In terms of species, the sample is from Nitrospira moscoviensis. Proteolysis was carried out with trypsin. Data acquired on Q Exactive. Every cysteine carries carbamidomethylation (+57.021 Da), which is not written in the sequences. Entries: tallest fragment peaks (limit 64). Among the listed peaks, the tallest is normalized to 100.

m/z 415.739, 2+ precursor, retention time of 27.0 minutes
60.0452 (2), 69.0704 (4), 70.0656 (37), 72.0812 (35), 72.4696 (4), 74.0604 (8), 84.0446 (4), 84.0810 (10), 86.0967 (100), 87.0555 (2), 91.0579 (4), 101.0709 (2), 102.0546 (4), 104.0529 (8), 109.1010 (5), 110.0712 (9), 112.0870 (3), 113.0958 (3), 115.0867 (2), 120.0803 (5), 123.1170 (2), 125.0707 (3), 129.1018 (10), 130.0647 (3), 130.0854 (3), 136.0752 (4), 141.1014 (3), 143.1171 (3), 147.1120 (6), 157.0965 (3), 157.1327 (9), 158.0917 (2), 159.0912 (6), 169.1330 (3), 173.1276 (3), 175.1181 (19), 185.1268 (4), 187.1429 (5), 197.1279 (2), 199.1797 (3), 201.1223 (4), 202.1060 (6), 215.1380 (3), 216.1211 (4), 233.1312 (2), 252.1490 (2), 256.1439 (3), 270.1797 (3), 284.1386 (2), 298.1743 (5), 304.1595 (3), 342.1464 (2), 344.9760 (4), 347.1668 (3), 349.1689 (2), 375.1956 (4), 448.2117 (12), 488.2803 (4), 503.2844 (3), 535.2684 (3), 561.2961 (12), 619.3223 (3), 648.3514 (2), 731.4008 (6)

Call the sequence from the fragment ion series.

The precursor at m/z 415.739, charge 2+, has a neutral mass of 829.463 Da.

With water plus a proton (19.018) as the starting point, the y ladder from the C-terminus reads:
y1 175.1181: +156.1003 = R
y3 347.1668: +172.0487 = a gap, perhaps D + G
y4 448.2117: +101.0449 = T
y5 561.2961: +113.0844 = L/I
y7 731.4008: +170.1047 = a gap, perhaps A + V, or G + L/I
How far from the last y ion to MH+? 99.07 = V

b ions in order from the N-terminus, measured from a proton (1.007):
b 157.0965: +156.0892 = a gap, perhaps R, or G + V
b 270.1797: +113.0832 = L/I

Joining the ladders at b 157.0965 and y 731.4008: 57.02 = G

Together the steps give VGLLT<172.0487>R, with each open stretch written as its mass. L stands for leucine or isoleucine, which have the same mass.

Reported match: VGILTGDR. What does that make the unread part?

GD accounts for the 172.0487 gap (calc. 172.048).
Total: 829.466 Da calculated, 829.463 Da from the precursor.

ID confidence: confident, 99%
Fragment assignments: 175.1181 = y1, 347.1668 = y3, 448.2117 = y4, 561.2961 = y5, 731.4008 = y7, 157.0965 = b2, 270.1797 = b3, 158.0917 = y1-NH3, 129.1018 = a2, 187.1429 = int LT-CO, 197.1279 = int LT-H2O, 215.1380 = int LT, 72.0812 = Imm-V, 74.0604 = Imm-T, 86.0967 = Imm-L/I, 112.0870 = Imm-R-NH3